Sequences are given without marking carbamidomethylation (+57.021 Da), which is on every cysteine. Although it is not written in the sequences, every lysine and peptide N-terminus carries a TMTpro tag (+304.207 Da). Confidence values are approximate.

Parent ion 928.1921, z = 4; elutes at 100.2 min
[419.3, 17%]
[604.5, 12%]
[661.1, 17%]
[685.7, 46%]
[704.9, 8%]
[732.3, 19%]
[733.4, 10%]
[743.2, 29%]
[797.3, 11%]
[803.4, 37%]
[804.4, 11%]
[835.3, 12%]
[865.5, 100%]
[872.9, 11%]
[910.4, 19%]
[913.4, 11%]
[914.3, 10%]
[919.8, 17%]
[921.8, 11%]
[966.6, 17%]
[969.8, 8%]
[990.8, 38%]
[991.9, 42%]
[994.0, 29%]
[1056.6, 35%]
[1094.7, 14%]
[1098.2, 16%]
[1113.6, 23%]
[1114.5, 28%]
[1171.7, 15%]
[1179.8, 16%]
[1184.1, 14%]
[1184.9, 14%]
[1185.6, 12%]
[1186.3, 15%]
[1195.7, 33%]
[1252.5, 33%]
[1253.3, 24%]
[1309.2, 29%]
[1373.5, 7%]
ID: NPTDAYQLNYDMHNPFDICAASYRPIYR
Posterior probability: 90%
Modifications: only the fixed ones | Molecular formula: C159[13C]7H242N42[15N]2O49S2 | Cleavages seen: 11 of 27 | Organism: Homo sapiens | Neutral mass: 3708.739 Da | Order not fixed by the main ion series: P2-D4, Y10-M12, P15-D17, I18-R28
Matched peaks: b1+ at 419.3, b8++ at 604.5, y11++ at 685.7, b4+ at 732.3, b4+ isotope at 733.4, y19+++ at 797.3, b5+ at 803.4, b5+ isotope at 804.4, y20+++ at 835.3, y21+++ at 872.9, y15++ at 921.8, b6+ at 966.6, y23+++ at 969.8, y16++ at 990.8, b14++ at 991.9, b7+ at 1094.7, y27+++ at 1098.2, y18++ or b16++ at 1113.6, y20++ at 1252.5

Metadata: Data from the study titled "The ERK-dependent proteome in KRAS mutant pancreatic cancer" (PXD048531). Source organism: Homo sapiens. The study maps ERK-dependent protein and phosphosite changes in KRAS mutant pancreatic cancer cell lines treated with the selective ERK1/2 inhibitor SCH772984 or DMSO for 1 and 24 h. Each cell line forms one TMTpro 16-plex set (quadruplicates per condition and time), fractionated by high-pH reversed phase and analysed for global proteome and Fe-NTA/TiO2-enriched phosphoproteome. Conditions of this sample: material: cultured cells; health: pancreatic ductal adenocarcinoma (KRAS mutant); extract: total peptides (global proteome); multiplexed conditions: SCH772984 1 uM vs vehicle (DMSO), 1 h and 24 h; fraction: 8. Proteolysis was carried out with trypsin. The mass spectrometer used was Orbitrap Fusion Lumos, with CID as the fragmentation method. Expect fragment mass errors of up to 0.5 m/z.